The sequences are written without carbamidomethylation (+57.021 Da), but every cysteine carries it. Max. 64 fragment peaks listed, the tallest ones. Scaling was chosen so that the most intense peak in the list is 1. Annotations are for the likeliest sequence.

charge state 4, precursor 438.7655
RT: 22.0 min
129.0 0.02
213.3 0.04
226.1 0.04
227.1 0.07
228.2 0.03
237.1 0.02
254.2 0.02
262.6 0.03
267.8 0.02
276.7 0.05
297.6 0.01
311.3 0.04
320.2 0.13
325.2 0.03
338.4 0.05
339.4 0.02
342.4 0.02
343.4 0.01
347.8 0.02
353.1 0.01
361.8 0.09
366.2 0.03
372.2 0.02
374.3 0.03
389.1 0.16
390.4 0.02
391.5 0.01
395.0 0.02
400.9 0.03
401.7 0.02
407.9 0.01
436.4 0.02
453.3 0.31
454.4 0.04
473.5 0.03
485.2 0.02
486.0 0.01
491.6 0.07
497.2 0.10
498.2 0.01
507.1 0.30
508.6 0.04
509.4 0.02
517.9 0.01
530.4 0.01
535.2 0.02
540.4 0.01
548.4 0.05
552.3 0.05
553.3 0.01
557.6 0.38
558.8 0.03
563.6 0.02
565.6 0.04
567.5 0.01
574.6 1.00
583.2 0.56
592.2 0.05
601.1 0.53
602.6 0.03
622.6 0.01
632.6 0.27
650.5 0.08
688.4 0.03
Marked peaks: 374.3 [y3 +ARK], 473.5 [y4 +V], 507.1 [y9^2], 557.6 [y10^2 +T], 601.1 [y11^2 +S], 650.5 [y12^2 +V], 325.2 [b3 +KVP], 453.3 [b4 +Q], 552.3 [b5 +V], 320.2 [b6^2 +S], 361.8 [b7-H2O^2], 454.4 [b4 isotope], 553.3 [b5 isotope]
Ranking:
- KVPQVSTPTLVEVARK	near certain, 99%
PTMs: none
Backbone bonds with an ion: 7 of 15
Precursor neutral mass: 1751.033 Da
Residues the ladder does not order: K1-P3, P8-E12, A14-K16

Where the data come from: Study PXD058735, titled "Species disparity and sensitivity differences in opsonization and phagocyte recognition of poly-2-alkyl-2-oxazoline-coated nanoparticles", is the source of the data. Protease: trypsin. Spectra were acquired by CID fragmentation; the instrument was LTQ Orbitrap. Low-resolution MS/MS; allow 0.5 m/z on fragment masses.